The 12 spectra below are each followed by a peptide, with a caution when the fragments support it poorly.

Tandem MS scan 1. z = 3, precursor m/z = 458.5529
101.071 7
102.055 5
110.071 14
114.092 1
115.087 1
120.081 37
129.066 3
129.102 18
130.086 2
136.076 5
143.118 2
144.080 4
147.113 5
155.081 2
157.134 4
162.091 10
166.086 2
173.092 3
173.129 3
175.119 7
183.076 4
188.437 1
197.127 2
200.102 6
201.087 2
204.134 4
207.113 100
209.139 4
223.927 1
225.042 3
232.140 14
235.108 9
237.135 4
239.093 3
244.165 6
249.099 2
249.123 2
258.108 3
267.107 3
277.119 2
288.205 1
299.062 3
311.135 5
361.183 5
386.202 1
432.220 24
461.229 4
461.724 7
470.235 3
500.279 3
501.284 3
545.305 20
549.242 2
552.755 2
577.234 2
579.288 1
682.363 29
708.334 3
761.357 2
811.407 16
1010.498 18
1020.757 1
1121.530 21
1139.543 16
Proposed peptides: {"SFEAQQ[Deamidated]HLAEGR": 0.85, "SFEAQ[Deamidated]QHLAEGR": 0.10}
Elemental formula: C58H88N18O21
Monoisotopic mass: 1372.6371 Da
Bond coverage: 10 of 11
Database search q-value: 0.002
Identified fragments under the best match:
101.071 7 immonium Q
102.055 5 immonium E
110.071 14 immonium H
114.092 1 ?
115.087 1 ?
120.081 37 immonium F
129.066 3 ?
129.102 18 ?
130.086 2 ?
136.076 5 ?
143.118 2 ?
144.080 4 ?
147.113 5 ?
155.081 2 ?
157.134 4 ?
162.091 10 ?
166.086 2 ?
173.092 3 internal EA-CO
173.129 3 ?
175.119 7 y1
183.076 4 internal EA-H2O
188.437 1 ?
197.127 2 ?
200.102 6 internal AQ
201.087 2 internal EA
204.134 4 ?
207.113 100 a2
209.139 4 ?
223.927 1 ?
225.042 3 ?
232.140 14 y2
235.108 9 b2
237.135 4 ?
239.093 3 ?
244.165 6 ?
249.099 2 ?
249.123 2 internal FE-CO
258.108 3 internal QQ[Deamidated]
267.107 3 internal Q[Deamidated]H
277.119 2 internal FE
288.205 1 ?
299.062 3 ?
311.135 5 ?
361.183 5 y3
386.202 1 ?
432.220 24 y4
461.229 4 y8-H2O^2
461.724 7 y8-NH3^2
470.235 3 y8^2
500.279 3 ?
501.284 3 ?
545.305 20 y5
549.242 2 ?
552.755 2 ?
577.234 2 ?
579.288 1 ?
682.363 29 y6
708.334 3 ?
761.357 2 ?
811.407 16 y7
1010.498 18 y9
1020.757 1 ?
1121.530 21 y10-H2O
1139.543 16 y10

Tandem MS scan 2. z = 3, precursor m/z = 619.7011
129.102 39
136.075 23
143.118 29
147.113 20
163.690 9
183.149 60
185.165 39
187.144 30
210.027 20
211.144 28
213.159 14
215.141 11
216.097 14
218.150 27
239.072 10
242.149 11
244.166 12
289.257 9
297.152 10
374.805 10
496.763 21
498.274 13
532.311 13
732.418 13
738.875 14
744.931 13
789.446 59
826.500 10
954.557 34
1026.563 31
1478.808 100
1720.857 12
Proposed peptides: {"VSVKLVAEAGIGTVASGVAK with an M+1 precursor": 0.90}
Elemental formula: C82H146N22O26
Monoisotopic mass: 1855.0779 Da
Bond coverage: 7 of 19
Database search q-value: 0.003
Identified fragments:
129.102 39 y1-H2O
136.075 23 ?
143.118 29 ?
147.113 20 y1
163.690 9 ?
183.149 60 ?
185.165 39 ?
187.144 30 ?
210.027 20 ?
211.144 28 ?
213.159 14 ?
215.141 11 ?
216.097 14 internal ASG
218.150 27 y2
239.072 10 ?
242.149 11 internal AGI
244.166 12 ?
289.257 9 ?
297.152 10 ?
374.805 10 ?
496.763 21 ?
498.274 13 ?
532.311 13 y6
732.418 13 y8
738.875 14 ?
744.931 13 ?
789.446 59 y9
826.500 10 b8
954.557 34 b10
1026.563 31 ?
1478.808 100 ?
1720.857 12 ?

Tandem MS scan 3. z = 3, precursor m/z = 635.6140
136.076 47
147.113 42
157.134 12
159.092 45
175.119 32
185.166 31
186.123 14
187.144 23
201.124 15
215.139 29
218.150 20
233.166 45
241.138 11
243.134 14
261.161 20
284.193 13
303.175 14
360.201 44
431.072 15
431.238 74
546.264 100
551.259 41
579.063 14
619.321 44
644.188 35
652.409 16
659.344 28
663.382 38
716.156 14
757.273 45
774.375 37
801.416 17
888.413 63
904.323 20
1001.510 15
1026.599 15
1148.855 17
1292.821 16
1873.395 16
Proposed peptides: {"GKM[Oxidation]C[Trioxidation]C[Carbamidomethyl]LFINDLDAGAGR": 0.90}
Elemental formula: C76H125N23O28S3
Monoisotopic mass: 1903.8227 Da
Bond coverage: 12 of 16
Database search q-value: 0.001
Identified fragments:
136.076 47 ?
147.113 42 ?
157.134 12 ?
159.092 45 ?
175.119 32 y1
185.166 31 ?
186.123 14 b2
187.144 23 ?
201.124 15 ?
215.139 29 ?
218.150 20 ?
233.166 45 internal LF-CO
241.138 11 ?
243.134 14 ?
261.161 20 internal LF
284.193 13 ?
303.175 14 y3
360.201 44 y4
431.072 15 ?
431.238 74 y5
546.264 100 y6
551.259 41 ?
579.063 14 ?
619.321 44 ?
644.188 35 b5
652.409 16 ?
659.344 28 y7
663.382 38 ?
716.156 14 ?
757.273 45 b6
774.375 37 y8
801.416 17 ?
888.413 63 y9
904.323 20 b7
1001.510 15 y10
1026.599 15 ?
1148.855 17 ?
1292.821 16 ?
1873.395 16 ?

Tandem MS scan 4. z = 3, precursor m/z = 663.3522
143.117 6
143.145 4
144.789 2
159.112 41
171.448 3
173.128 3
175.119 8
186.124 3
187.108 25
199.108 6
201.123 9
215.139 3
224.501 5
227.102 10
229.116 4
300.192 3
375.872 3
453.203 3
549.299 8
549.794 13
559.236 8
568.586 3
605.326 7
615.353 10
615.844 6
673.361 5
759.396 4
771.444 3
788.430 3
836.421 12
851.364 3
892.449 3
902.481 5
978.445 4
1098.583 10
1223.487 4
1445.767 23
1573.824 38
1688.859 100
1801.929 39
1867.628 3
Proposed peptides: {"SVLNGATDSVSVVGREQ[Deamidated]IR": 0.50, "SVLN[Deamidated]GATDSVSVVGREQIR": 0.15}
Identified fragments under the best match:
143.117 6 ?
143.145 4 ?
144.789 2 ?
159.112 41 a2
171.448 3 ?
173.128 3 ?
175.119 8 y1
186.124 3 ?
187.108 25 b2
199.108 6 ?
201.123 9 ?
215.139 3 ?
224.501 5 ?
227.102 10 ?
229.116 4 ?
300.192 3 b3
375.872 3 ?
453.203 3 ?
549.299 8 ?
549.794 13 ?
559.236 8 ?
568.586 3 ?
605.326 7 ?
615.353 10 ?
615.844 6 y11^2
673.361 5 y12^2
759.396 4 ?
771.444 3 ?
788.430 3 ?
836.421 12 y16-NH3^2
851.364 3 ?
892.449 3 ?
902.481 5 ?
978.445 4 ?
1098.583 10 ?
1223.487 4 ?
1445.767 23 ?
1573.824 38 ?
1688.859 100 y16
1801.929 39 y17
1867.628 3 ?

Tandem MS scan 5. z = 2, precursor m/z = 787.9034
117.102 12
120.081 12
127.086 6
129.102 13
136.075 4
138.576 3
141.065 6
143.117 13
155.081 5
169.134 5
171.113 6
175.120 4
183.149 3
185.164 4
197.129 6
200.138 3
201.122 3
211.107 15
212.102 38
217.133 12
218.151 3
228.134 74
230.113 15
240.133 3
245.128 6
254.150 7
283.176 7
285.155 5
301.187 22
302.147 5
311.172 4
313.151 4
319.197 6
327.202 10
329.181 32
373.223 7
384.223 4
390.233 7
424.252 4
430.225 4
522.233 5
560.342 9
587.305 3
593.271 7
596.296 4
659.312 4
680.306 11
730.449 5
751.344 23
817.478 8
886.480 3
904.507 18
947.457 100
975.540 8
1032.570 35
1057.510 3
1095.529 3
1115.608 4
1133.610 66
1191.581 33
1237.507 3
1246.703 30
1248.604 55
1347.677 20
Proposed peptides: {"VQVGPFPVASASGC[Carbamidomethyl]AK": 0.99}
Elemental formula: C69H111N19O21S
Monoisotopic mass: 1573.7923 Da
Bond coverage: 9 of 15
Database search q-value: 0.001
Identified fragments:
117.102 12 ?
120.081 12 immonium F
127.086 6 internal GP-CO
129.102 13 y1-H2O
136.075 4 ?
138.576 3 ?
141.065 6 ?
143.117 13 internal VA-CO
155.081 5 internal GP
169.134 5 internal PV-CO
171.113 6 internal VA
175.120 4 ?
183.149 3 ?
185.164 4 ?
197.129 6 internal PV
200.138 3 a2
201.122 3 y2-NH3
211.107 15 b2-NH3
212.102 38 internal ASA-H2O
217.133 12 internal PF-CO
218.151 3 y2
228.134 74 b2
230.113 15 internal ASA
240.133 3 ?
245.128 6 internal PF
254.150 7 internal VGP
283.176 7 ?
285.155 5 internal QVG
301.187 22 ?
302.147 5 ?
311.172 4 ?
313.151 4 ?
319.197 6 ?
327.202 10 b3
329.181 32 internal VASA
373.223 7 ?
384.223 4 b4
390.233 7 ?
424.252 4 ?
430.225 4 ?
522.233 5 y5
560.342 9 ?
587.305 3 ?
593.271 7 y6
596.296 4 y12^2
659.312 4 ?
680.306 11 y7
730.449 5 ?
751.344 23 y8
817.478 8 ?
886.480 3 ?
904.507 18 ?
947.457 100 y10
975.540 8 ?
1032.570 35 ?
1057.510 3 ?
1095.529 3 ?
1115.608 4 ?
1133.610 66 ?
1191.581 33 y12
1237.507 3 ?
1246.703 30 ?
1248.604 55 y13
1347.677 20 y14

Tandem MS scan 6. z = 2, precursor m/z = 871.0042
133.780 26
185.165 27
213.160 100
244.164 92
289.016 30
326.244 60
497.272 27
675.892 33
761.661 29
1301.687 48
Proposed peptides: {"IVLLSDDC[Carbamidomethyl]LIQLLPK with an M+1 precursor": 0.90}
Elemental formula: C79H138N18O23S
Monoisotopic mass: 1738.9903 Da
Bond coverage: 4 of 14
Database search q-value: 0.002
Identified fragments:
133.780 26 ?
185.165 27 a2
213.160 100 b2
244.164 92 y2
289.016 30 ?
326.244 60 b3
497.272 27 ?
675.892 33 ?
761.661 29 ?
1301.687 48 y11

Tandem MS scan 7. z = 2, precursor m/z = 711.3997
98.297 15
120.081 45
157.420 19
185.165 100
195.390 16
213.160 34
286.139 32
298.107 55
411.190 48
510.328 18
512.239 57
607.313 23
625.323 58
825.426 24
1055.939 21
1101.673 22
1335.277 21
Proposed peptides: {"VIGDLVTVLTLC[Trioxidation]K": 0.50}
Identified fragments:
98.297 15 ?
120.081 45 ?
157.420 19 ?
185.165 100 a2
195.390 16 ?
213.160 34 b2
286.139 32 internal IGD
298.107 55 y2
411.190 48 y3
510.328 18 ?
512.239 57 y4
607.313 23 y5-H2O
625.323 58 y5
825.426 24 ?
1055.939 21 ?
1101.673 22 ?
1335.277 21 ?

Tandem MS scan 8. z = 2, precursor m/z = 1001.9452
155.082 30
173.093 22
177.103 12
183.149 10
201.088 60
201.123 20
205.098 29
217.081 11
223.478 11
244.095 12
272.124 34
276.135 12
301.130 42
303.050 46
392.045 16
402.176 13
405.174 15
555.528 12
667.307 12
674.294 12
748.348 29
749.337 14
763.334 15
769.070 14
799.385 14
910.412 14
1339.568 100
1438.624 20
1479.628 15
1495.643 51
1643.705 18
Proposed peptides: {"YHTVFDFGN[Deamidated]EQVGFAEAA": 0.45, "YHTVFDFGNEQ[Deamidated]VGFAEAA": 0.40}
Identified fragments under the best match:
155.082 30 ?
173.093 22 ?
177.103 12 ?
183.149 10 ?
201.088 60 ?
201.123 20 ?
205.098 29 ?
217.081 11 ?
223.478 11 ?
244.095 12 ?
272.124 34 y3-H2O
276.135 12 internal GFA
301.130 42 b2
303.050 46 ?
392.045 16 ?
402.176 13 b3
405.174 15 internal GFAE
555.528 12 ?
667.307 12 ?
674.294 12 ?
748.348 29 ?
749.337 14 ?
763.334 15 b6
769.070 14 ?
799.385 14 ?
910.412 14 b7
1339.568 100 b11
1438.624 20 b12
1479.628 15 ?
1495.643 51 b13
1643.705 18 ?

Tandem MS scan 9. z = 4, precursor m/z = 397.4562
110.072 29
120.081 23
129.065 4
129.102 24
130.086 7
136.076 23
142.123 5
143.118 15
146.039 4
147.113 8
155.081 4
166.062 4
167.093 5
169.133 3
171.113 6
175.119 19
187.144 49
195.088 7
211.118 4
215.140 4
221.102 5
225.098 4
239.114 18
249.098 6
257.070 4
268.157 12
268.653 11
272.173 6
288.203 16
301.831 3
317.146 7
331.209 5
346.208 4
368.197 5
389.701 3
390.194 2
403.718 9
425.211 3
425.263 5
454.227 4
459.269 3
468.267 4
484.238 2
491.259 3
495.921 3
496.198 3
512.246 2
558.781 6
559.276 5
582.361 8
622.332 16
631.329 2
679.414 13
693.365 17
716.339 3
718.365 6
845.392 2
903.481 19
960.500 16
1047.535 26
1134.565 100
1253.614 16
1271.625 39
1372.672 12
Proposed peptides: {"TLTHSSGPASYGRPR": 0.99}
Elemental formula: C67H107N23O22
Monoisotopic mass: 1585.7961 Da
Bond coverage: 11 of 14
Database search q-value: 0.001
Identified fragments:
110.072 29 immonium H
120.081 23 ?
129.065 4 ?
129.102 24 ?
130.086 7 ?
136.076 23 immonium Y
142.123 5 ?
143.118 15 ?
146.039 4 ?
147.113 8 ?
155.081 4 internal GP
166.062 4 ?
167.093 5 ?
169.133 3 ?
171.113 6 ?
175.119 19 y1
187.144 49 a2
195.088 7 ?
211.118 4 internal TH-CO
215.140 4 b2
221.102 5 internal TH-H2O
225.098 4 internal HS
239.114 18 internal TH
249.098 6 ?
257.070 4 ?
268.157 12 ?
268.653 11 ?
272.173 6 y2
288.203 16 ?
301.831 3 y8^3
317.146 7 ?
331.209 5 ?
346.208 4 ?
368.197 5 y6^2
389.701 3 ?
390.194 2 ?
403.718 9 y7^2
425.211 3 ?
425.263 5 ?
454.227 4 ?
459.269 3 ?
468.267 4 y4-NH3
484.238 2 ?
491.259 3 ?
495.921 3 y14^3
496.198 3 ?
512.246 2 ?
558.781 6 y11-H2O^2
559.276 5 y11-NH3^2
582.361 8 ?
622.332 16 ?
631.329 2 y5-NH3
679.414 13 ?
693.365 17 ?
716.339 3 ?
718.365 6 y6-NH3
845.392 2 ?
903.481 19 y8
960.500 16 y9
1047.535 26 y10
1134.565 100 y11
1253.614 16 y12-H2O
1271.625 39 y12
1372.672 12 y13

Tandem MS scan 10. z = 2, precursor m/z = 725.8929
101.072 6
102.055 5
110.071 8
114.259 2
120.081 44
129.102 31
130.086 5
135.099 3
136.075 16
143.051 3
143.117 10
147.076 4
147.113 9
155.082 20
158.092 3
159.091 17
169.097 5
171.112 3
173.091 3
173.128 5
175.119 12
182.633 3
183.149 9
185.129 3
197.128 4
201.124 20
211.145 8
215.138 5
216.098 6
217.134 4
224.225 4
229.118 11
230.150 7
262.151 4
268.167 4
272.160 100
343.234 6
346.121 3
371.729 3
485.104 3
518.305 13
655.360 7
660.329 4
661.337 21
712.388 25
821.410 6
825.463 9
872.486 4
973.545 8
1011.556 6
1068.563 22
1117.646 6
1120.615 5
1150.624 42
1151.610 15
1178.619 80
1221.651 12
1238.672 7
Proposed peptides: {"VETFTSRFPIPGV with an M+1 precursor": 0.99}
Elemental formula: C68H104N16O19
Monoisotopic mass: 1448.7664 Da
Bond coverage: 5 of 12
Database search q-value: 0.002
Identified fragments:
101.072 6 ?
102.055 5 immonium E
110.071 8 ?
114.259 2 ?
120.081 44 immonium F
129.102 31 ?
130.086 5 ?
135.099 3 ?
136.075 16 ?
143.051 3 ?
143.117 10 ?
147.076 4 ?
147.113 9 ?
155.082 20 internal PG
158.092 3 ?
159.091 17 ?
169.097 5 ?
171.112 3 ?
173.091 3 ?
173.128 5 ?
175.119 12 ?
182.633 3 ?
183.149 9 internal PI-CO
185.129 3 ?
197.128 4 ?
201.124 20 a2
211.145 8 internal PI
215.138 5 ?
216.098 6 ?
217.134 4 ?
224.225 4 ?
229.118 11 b2
230.150 7 ?
262.151 4 ?
268.167 4 internal IPG
272.160 100 y3
343.234 6 ?
346.121 3 ?
371.729 3 ?
485.104 3 ?
518.305 13 ?
655.360 7 ?
660.329 4 ?
661.337 21 ?
712.388 25 ?
821.410 6 b7
825.463 9 ?
872.486 4 ?
973.545 8 y9
1011.556 6 ?
1068.563 22 ?
1117.646 6 ?
1120.615 5 y10
1150.624 42 a10
1151.610 15 ?
1178.619 80 b10
1221.651 12 y11
1238.672 7 ?

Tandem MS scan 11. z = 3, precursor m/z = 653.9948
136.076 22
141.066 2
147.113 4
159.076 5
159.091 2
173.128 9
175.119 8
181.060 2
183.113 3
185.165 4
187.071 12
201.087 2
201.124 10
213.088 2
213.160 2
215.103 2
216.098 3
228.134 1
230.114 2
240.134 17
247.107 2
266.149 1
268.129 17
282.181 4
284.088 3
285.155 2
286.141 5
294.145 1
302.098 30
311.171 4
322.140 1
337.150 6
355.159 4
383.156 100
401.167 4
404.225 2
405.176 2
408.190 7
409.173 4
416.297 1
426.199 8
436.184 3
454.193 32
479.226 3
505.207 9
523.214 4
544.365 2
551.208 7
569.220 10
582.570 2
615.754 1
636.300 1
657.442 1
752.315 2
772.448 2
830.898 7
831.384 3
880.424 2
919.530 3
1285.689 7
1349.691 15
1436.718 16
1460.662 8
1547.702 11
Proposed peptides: {"TGYTVSPDAM[Oxidation]FDIQIKR with an M+2 precursor": 0.95}
Elemental formula: C86H136N22O28S
Monoisotopic mass: 1956.9615 Da
Bond coverage: 8 of 16
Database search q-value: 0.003
Identified fragments:
136.076 22 immonium Y
141.066 2 b2-H2O
147.113 4 ?
159.076 5 b2
159.091 2 ?
173.128 9 ?
175.119 8 y1
181.060 2 ?
183.113 3 ?
185.165 4 ?
187.071 12 ?
201.087 2 ?
201.124 10 ?
213.088 2 ?
213.160 2 ?
215.103 2 ?
216.098 3 ?
228.134 1 ?
230.114 2 ?
240.134 17 ?
247.107 2 ?
266.149 1 ?
268.129 17 ?
282.181 4 ?
284.088 3 ?
285.155 2 ?
286.141 5 ?
294.145 1 a3
302.098 30 ?
311.171 4 ?
322.140 1 b3
337.150 6 ?
355.159 4 ?
383.156 100 ?
401.167 4 ?
404.225 2 ?
405.176 2 b4-H2O
408.190 7 ?
409.173 4 ?
416.297 1 y3
426.199 8 ?
436.184 3 ?
454.193 32 ?
479.226 3 ?
505.207 9 ?
523.214 4 ?
544.365 2 ?
551.208 7 ?
569.220 10 ?
582.570 2 ?
615.754 1 ?
636.300 1 ?
657.442 1 y5
752.315 2 ?
772.448 2 ?
830.898 7 ?
831.384 3 ?
880.424 2 ?
919.530 3 y7
1285.689 7 y11-CH4SO
1349.691 15 y11
1436.718 16 y12
1460.662 8 ?
1547.702 11 ?

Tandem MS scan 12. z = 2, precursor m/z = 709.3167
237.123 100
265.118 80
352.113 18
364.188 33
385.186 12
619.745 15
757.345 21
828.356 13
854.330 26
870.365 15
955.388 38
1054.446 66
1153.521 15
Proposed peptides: {"TYVVTGNM[Dioxidation]GSNDK": 0.35}
Identified fragments:
237.123 100 a2
265.118 80 b2
352.113 18 ?
364.188 33 b3
385.186 12 ?
619.745 15 ?
757.345 21 ?
828.356 13 ?
854.330 26 y8
870.365 15 ?
955.388 38 y9
1054.446 66 y10
1153.521 15 y11

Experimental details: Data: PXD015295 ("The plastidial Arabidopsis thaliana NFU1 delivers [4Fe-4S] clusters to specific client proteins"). Origin (species): Arabidopsis thaliana. Cleavage enzyme: trypsin. Instrument of acquisition: Q Exactive. Peaks come from MaxQuant's processed lists, in which most multiply charged fragments are given as 1+.